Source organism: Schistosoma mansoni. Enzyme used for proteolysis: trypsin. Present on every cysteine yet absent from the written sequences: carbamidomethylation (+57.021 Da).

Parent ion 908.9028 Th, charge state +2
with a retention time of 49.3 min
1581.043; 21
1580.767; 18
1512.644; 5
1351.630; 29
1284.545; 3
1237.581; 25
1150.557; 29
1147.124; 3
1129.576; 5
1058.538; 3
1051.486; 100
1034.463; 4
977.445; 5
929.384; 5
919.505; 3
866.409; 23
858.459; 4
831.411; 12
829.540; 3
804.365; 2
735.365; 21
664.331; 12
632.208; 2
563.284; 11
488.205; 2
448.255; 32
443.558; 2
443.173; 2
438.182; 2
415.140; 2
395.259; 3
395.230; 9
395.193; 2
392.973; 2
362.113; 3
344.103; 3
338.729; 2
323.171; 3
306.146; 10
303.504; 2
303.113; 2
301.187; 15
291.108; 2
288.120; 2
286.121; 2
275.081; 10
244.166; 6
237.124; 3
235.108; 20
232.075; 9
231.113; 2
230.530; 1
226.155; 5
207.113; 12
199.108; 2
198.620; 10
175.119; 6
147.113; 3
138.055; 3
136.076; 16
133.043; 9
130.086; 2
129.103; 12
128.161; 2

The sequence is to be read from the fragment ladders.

Precursor m/z 908.9028 at 2+ works out to 1815.791 Da neutral mass.

For the y series, read from the C-terminus and start from water plus a proton (19.018):
y1 147.113: +128.095 = K
y2 244.166: +97.053 = P
y3 301.187: +57.021 = G
y4 448.255: +147.068 = F
y5 563.284: +115.029 = D
y6 664.331: +101.047 = T
y7 735.365: +71.034 = A
y8 866.409: +131.044 = M
y10 1051.486: +185.077 = maybe A + N, or G + Q; order not shown
y11 1150.557: +99.071 = V
y12 1237.581: +87.024 = S
y13 1351.630: +114.049 = N
What is left from the last y ion to MH+: 465.17 = a stretch that the mass alone does not identify

b ladder from the N-terminus, baseline proton = 1.007:
b2 235.108: +234.101 = maybe A + Y, or F + S, or H + P; order not shown
b3 306.146: +71.038 = A

b 306.146 plus y 1351.630 differs from the neutral mass plus two protons by 160.03 = C(+57.02)

The steps fix <gap 234.101>ACNSV<gap 185.077>MATDFGPK, where a mass stands for residues that they leave open.

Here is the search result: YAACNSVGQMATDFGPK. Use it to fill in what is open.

234.101 Da is YA, whose residues add up to 234.100.
185.077 Da is GQ, whose residues add up to 185.080.
Total: 1815.792 Da calculated, 1815.791 Da from the precursor.

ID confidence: 0.99
What each peak is: y10+ = 1051.486, y4+ = 448.255, y13+ = 1351.630, y11+ = 1150.557, y12+ = 1237.581, y8+ = 866.409, y7+ = 735.365, b2+ = 235.108, Y immonium = 136.076, y3+ = 301.187, a2+ = 207.113, y1-H2O+ = 129.103, y6+ = 664.331, y5+ = 563.284, internal CN = 275.081, b3+ = 306.146, internal AC = 232.075, C(cam) immonium = 133.043, y2+ = 244.166, y9-NH3+ = 977.445, y2-H2O+ = 226.155, y10-NH3+ = 1034.463, internal CNS = 362.113, y1+ = 147.113, internal CNS-H2O = 344.103, y1-NH3+ = 130.086, internal AAC = 303.113, internal ATD = 288.120